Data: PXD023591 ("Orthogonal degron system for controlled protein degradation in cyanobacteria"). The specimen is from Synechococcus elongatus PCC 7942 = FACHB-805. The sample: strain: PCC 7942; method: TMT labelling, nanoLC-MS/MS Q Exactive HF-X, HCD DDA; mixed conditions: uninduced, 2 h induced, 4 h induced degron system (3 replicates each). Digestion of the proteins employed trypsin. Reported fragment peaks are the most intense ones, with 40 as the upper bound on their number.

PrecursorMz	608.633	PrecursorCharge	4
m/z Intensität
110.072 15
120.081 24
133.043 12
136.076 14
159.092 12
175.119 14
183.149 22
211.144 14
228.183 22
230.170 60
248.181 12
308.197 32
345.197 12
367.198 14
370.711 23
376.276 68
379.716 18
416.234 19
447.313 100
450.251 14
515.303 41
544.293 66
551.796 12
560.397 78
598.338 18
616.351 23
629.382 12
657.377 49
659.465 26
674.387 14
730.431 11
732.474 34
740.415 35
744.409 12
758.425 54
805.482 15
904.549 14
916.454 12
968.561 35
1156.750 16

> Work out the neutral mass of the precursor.
Evaluating 4 × (m/z − 1.00728) gives 2430.503 Da.

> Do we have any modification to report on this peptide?
Yes, namely a TMT 6/10/11-plex tag on the N-terminus and a TMT 6/10/11-plex tag on K19.

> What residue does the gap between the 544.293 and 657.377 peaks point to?
They sit 113.084 apart, and that matches leucine or isoleucine (L/I) (residue mass 113.084).

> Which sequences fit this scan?
[TMT6plex]-GEQLTPLPPLPSLSLVLAK[TMT6plex] (confidence 0.99)

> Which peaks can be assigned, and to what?
ion	m/z
internal PL-CO	183.149
internal PL	211.144
whole tag	230.170
internal PLP	308.197
y1	376.276
b2	416.234
y2	447.313
b3	544.293
y3	560.397
a4	629.382
b4	657.377
y4	659.465
a5	730.431
y12^2+	732.474
b5-H2O	740.415
b5	758.425
b7	968.561
y9	1156.750